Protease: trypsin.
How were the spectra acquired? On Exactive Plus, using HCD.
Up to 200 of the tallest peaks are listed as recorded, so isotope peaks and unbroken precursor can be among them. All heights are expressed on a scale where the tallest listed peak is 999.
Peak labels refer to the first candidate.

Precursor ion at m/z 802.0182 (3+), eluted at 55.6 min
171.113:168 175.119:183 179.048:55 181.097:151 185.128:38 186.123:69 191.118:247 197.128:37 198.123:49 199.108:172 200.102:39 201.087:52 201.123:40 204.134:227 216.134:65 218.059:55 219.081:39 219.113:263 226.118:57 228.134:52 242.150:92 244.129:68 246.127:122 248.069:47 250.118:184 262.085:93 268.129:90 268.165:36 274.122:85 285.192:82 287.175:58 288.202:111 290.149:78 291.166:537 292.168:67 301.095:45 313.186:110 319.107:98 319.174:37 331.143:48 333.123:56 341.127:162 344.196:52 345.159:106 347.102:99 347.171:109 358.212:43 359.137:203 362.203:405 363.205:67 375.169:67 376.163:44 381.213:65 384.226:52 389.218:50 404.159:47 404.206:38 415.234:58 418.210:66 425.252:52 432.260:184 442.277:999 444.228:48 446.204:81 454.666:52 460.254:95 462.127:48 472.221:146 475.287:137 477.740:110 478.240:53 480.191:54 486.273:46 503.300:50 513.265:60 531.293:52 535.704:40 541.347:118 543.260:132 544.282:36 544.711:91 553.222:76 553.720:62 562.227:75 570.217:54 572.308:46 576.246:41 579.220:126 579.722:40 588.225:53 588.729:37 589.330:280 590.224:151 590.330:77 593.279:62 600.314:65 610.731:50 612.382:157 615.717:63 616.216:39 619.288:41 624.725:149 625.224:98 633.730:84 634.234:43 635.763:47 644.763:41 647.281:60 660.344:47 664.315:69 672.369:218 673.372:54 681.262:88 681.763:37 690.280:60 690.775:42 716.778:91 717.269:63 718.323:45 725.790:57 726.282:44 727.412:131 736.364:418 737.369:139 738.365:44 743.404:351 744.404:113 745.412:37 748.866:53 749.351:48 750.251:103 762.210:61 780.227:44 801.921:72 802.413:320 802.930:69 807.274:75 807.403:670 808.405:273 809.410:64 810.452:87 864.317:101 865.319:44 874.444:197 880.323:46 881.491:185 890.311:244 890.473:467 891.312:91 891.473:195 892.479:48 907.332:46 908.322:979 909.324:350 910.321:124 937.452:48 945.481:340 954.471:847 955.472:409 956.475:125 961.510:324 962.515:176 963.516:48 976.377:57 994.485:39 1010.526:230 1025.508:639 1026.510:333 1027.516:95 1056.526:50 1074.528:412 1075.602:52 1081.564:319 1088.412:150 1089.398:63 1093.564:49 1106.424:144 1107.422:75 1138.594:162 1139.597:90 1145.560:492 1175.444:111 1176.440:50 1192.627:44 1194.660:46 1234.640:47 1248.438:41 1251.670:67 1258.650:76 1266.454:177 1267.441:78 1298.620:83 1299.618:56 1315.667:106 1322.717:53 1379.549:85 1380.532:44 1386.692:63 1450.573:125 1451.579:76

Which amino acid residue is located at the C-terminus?
K, that is, lysine.

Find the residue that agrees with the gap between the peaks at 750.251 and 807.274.
The interval measures 57.023 and matches glycine (G), residue mass 57.021.

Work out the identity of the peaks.
204.134 y2 +GK, 291.166 y3 +S, 362.203 y4 +A, 475.287 y5 +L, 589.330 y6 +N, 736.364 y7 +M(+15.99), 807.403 y8 +A, 404.206 y8²⁺, 954.471 y9 +F, 477.740 y9²⁺, 1025.508 y10 +A, 1138.594 y11 +L, 1298.620 y12 +C(+57.02), 748.866 y14²⁺ +PT, 244.129 b2 +KN(+0.98), 404.159 b3 +C(+57.02), 590.224 b5 +GE, 750.251 b6 +C(+57.02), 807.274 b7 +G, 908.322 b8 +T, 454.666 b8²⁺, 1106.424 b10 +PT, 1266.454 b11 +C(+57.02), 633.730 b11²⁺, 1379.549 b12 +L, 1450.573 b13 +A, 725.790 b13²⁺, 186.123 y2-H2O, 344.196 y4-H2O, 572.308 y6-NH3, 672.369 y7-CH4SO, 743.404 y8-CH4SO, 890.473 y9-CH4SO, 937.452 y9-NH3, 961.510 y10-CH4SO, 226.118 b2-H2O, 890.311 b8-H2O, 1088.412 b10-H2O, 1089.398 b10-NH3, 544.711 b10-H2O²⁺, 1248.438 b11-H2O, 624.725 b11-H2O²⁺, 681.262 b12-H2O²⁺, 216.134 a2, 376.163 a3, 562.227 a5, 880.323 a8, 171.113 TP-CO internal, 181.097 TP-H2O internal, 185.128 LA internal, 191.118 AF-CO internal, 199.108 TP internal, 218.059 C(+57.02)G internal, 219.081 AM(+15.99) internal, 219.113 AF internal, 228.134 NL internal, 246.127 C(+57.02)L-CO internal, 262.085 TC(+57.02) internal, 274.122 C(+57.02)L internal, 290.149 AFA internal, 301.095 C(+57.02)GT-H2O internal, 319.107 C(+57.02)GT internal, 333.123 AM(+15.99)N internal, 341.127 PTC(+57.02)-H2O internal, 345.159 C(+57.02)LA internal, 347.102 C(+57.02)GE internal, 359.137 PTC(+57.02) internal, 375.169 TC(+57.02)L internal, 446.204 TC(+57.02)LA internal, 462.127 N(+0.98)C(+57.02)GE internal, 472.221 PTC(+57.02)L internal, 480.191 FAM(+15.99)N internal, 543.260 PTC(+57.02)LA internal, 292.168 y3 M+1, 363.205 y4 M+1, 478.240 y9²⁺ M+1, 590.330 y6 M+1, 625.224 b11-H2O²⁺ M+1, 634.234 b11²⁺ M+1, 673.372 y7-CH4SO M+1, 681.763 b12-H2O²⁺ M+1, 737.369 y7 M+1, 744.404 y8-CH4SO M+1, 745.412 y8-CH4SO M+2, 808.405 y8 M+1, 809.410 y8 M+2, 891.312 b8-H2O M+1, 891.473 y9-CH4SO M+1, 892.479 y9-CH4SO M+2, 909.324 b8 M+1, 910.321 b8 M+2, 955.472 y9 M+1, 956.475 y9 M+2, 962.515 y10-CH4SO M+1, 963.516 y10-CH4SO M+2, 1026.510 y10 M+1, 1027.516 y10 M+2, 1107.422 b10 M+1, 1139.597 y11 M+1, 1299.618 y12 M+1, 1451.579 b13 M+1

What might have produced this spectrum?
KN(+0.98)C(+57.02)GEC(+57.02)GTPTC(+57.02)LAFAM(+15.99)NLASGK
Estimated probability: 98%

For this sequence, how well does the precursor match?
Using the theoretical m/z of 802.0182, one obtains an error of 0.0 ppm.

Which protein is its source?
Corrinoid/iron-sulfur protein large subunit (acsC, Q07340), residues 15 to 36 (other genes whose proteins hold it: 1).

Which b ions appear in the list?
b2, b3, b5, b6, b7, b8, b10, b11, b12 and b13.

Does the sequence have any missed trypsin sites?
n = 1; after K1.